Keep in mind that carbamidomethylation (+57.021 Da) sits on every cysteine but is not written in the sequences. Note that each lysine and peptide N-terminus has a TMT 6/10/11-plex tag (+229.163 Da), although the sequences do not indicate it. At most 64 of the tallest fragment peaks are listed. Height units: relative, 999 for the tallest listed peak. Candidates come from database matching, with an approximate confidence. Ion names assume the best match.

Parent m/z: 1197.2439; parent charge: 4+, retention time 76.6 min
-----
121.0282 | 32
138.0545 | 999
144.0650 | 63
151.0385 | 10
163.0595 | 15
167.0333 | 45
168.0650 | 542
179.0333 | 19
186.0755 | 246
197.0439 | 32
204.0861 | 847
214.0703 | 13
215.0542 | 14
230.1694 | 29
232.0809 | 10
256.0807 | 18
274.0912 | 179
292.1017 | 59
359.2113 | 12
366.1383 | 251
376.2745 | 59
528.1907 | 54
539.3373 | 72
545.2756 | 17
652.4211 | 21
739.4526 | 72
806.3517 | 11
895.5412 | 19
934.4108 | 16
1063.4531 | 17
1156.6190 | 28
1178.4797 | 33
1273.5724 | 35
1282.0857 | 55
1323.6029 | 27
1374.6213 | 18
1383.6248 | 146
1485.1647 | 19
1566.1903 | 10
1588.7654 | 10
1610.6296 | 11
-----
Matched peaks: y1 376.27, y2 539.34, y3 652.42, y4 739.45, y6 895.54, y8 1156.62, b1 359.21, b3 545.28, b5 806.35, b7 934.41, b8 1063.45, b9 1178.48, HexNAc fragment oxonium 138.05, HexNAc fragment oxonium 144.07, HexNAc-2H2O oxonium 168.07, HexNAc-H2O oxonium 186.08, HexNAc oxonium 204.09, HexHexNAc oxonium 366.14, Hex2HexNAc oxonium 528.19, Y0++ 1282.09, Y1++ 1383.62, Y2++ 1485.16, Y3++ 1566.19, whole tag 230.17
Likeliest peptide: EGETCGAEDNDTCGVSLYK plus an N-glycan near 2223 Da; its composition is open
ID confidence: 90%
Observed mass: 4784.946 Da

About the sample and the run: The sample originates from Mus musculus. Experimental condition: material: primary lung fibroblasts; tmt channels: control, hypoosmotic, hyperosmotic, low temperature, high temperature (duplicates) mixed in one run. Peptides were generated by digestion with trypsin. Instrument used: Q Exactive. Fragmentation used: HCD.